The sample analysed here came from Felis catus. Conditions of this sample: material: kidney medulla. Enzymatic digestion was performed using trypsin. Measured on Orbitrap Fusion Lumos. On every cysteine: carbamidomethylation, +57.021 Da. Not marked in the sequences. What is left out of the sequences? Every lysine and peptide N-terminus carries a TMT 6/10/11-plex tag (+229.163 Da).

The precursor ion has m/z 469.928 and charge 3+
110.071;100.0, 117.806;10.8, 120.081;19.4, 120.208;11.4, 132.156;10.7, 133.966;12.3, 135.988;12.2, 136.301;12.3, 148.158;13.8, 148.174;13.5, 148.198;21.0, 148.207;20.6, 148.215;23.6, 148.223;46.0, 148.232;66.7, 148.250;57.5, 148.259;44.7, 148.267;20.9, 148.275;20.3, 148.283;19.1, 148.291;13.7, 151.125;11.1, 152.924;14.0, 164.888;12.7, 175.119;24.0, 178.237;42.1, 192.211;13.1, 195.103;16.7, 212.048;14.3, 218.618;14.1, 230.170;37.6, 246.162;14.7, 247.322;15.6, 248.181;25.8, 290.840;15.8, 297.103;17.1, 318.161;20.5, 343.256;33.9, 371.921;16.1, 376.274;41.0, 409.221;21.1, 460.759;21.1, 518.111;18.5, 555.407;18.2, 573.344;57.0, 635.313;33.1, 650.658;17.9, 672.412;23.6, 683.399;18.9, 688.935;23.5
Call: ITEVTPESFR (98%)
PTMs: only the fixed ones
Bonds covered: 6 of 9
Residues the ladder does not order: T2-E3, P6-E7, S8-F9
Labelled peaks:
b3 573.344
intact tag 230.170
b1 343.256
y5 635.313
y1 175.119
b4 672.412
y3 409.221
y5(2+) 318.161
Imm-F 120.081